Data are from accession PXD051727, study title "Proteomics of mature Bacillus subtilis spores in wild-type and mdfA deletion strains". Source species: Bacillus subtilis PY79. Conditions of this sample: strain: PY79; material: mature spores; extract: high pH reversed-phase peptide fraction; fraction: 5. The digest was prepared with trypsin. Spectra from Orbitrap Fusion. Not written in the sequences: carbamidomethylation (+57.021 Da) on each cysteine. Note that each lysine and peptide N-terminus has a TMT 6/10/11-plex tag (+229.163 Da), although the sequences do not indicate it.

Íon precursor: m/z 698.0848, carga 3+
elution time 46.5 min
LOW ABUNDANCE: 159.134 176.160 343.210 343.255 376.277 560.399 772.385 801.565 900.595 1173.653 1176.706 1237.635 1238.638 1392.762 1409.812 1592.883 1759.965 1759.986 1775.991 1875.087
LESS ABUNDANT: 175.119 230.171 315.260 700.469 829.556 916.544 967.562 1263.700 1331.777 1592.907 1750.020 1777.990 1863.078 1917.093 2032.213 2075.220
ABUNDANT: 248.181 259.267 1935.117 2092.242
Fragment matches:
175.12  y1
230.17  intact tag
315.26  a1
343.21  y3
343.26  b1
700.47  y4
801.57  a3
829.56  b3
900.60  b4
916.54  y6
1176.71  b6
1263.70  y9
2092.24  parent
Best candidate: LKEAFESEKPAR
Estimated confidence: 0.90
Alternatives: -
Modified residues: only the fixed ones
Calculated mass: 2091.2297 Da
Mass error: +1.4 ppm
Share of listed intensity explained: 34%
Bond coverage: 7 of 11
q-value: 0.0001
Protein: Ribosome-binding ATPase YchF (ychF, P37518)
Protein positions: 168-179
Organism: Bacillus subtilis